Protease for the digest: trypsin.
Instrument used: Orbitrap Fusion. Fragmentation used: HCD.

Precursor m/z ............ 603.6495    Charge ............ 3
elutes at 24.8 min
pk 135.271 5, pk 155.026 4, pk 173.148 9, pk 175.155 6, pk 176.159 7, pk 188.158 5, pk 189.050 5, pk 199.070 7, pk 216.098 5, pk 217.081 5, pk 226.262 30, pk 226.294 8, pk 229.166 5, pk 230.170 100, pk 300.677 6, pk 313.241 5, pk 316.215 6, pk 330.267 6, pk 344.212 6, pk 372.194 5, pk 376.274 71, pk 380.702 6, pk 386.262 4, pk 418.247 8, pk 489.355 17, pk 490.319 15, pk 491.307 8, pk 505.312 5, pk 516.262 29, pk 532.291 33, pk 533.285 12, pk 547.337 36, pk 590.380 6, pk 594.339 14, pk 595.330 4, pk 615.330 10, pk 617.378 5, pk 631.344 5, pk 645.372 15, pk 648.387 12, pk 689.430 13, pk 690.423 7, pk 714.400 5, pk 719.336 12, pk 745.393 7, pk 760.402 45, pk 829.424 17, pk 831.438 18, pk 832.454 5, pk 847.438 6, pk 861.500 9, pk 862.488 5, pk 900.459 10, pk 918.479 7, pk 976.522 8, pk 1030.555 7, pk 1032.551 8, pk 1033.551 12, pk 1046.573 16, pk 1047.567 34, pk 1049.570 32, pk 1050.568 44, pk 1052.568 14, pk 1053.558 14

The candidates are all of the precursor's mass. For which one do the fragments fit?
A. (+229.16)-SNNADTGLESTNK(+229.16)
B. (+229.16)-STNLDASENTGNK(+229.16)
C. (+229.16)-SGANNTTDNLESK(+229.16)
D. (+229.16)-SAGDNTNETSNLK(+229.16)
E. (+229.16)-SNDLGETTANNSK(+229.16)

B ((+229.16)-STNLDASENTGNK(+229.16)). Match counts for b and y ions: 2 for A, 10 for B, 1 for C, 3 for D and 1 for E.

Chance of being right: 0.99
Identified fragments: y1 at 376.274, y2 at 490.319, y3 at 547.337, y4 at 648.387, b2 at 418.247, b3 at 532.291, b4 at 645.372, b5 at 760.402, b6 at 831.438, b7 at 918.479, y5-NH3 at 745.393, y8-H2O 2+ at 516.262, b7-H2O at 900.459, a4 at 617.378, intact tag at 230.170